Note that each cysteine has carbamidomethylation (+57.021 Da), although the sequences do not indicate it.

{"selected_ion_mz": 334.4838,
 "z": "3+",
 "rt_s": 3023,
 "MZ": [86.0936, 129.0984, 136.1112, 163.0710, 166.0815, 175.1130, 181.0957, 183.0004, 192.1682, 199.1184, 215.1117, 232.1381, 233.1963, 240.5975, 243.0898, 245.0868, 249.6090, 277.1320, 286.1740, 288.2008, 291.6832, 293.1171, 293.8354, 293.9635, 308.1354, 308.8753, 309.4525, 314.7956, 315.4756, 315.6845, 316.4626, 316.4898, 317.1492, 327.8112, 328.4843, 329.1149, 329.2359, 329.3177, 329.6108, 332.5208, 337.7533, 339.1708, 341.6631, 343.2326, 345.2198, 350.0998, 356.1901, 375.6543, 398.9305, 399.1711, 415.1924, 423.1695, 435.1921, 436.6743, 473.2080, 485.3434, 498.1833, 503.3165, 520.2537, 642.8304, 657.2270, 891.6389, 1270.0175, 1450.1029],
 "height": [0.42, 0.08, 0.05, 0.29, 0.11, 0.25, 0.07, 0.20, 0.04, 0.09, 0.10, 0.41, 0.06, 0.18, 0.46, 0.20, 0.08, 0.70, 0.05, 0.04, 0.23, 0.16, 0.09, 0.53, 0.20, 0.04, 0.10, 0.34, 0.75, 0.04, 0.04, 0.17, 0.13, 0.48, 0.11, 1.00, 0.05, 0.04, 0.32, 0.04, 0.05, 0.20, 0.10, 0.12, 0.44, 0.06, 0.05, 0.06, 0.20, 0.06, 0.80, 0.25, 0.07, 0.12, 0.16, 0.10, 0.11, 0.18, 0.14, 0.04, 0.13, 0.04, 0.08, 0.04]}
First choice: GDFAIDIGR, carrying a calcium ion in place of two protons (+37.947 Da) at an undetermined site - probable
Precursor neutral mass: 1000.430 Da
Assigned peaks: 232.14 y2 | 345.22 y3 | 341.66 y6^2 | 415.19 y7^2 | 277.13 y7^3 | 315.48 y8^3 | 657.23 b6 | 215.11 y2-NH3 | 240.60 y4-H2O^2 | 328.48 prec-H2O^3 | 86.09 Imm-L/I

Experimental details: This sample is of Morus alba origin. The sample: material: suspension culture cells; extract: total protein, phenol extraction, tryptic digest. For digestion, trypsin was used. Instrument used: 6550 iFunnel Q-TOF LC/MS. Fragmentation used: CID.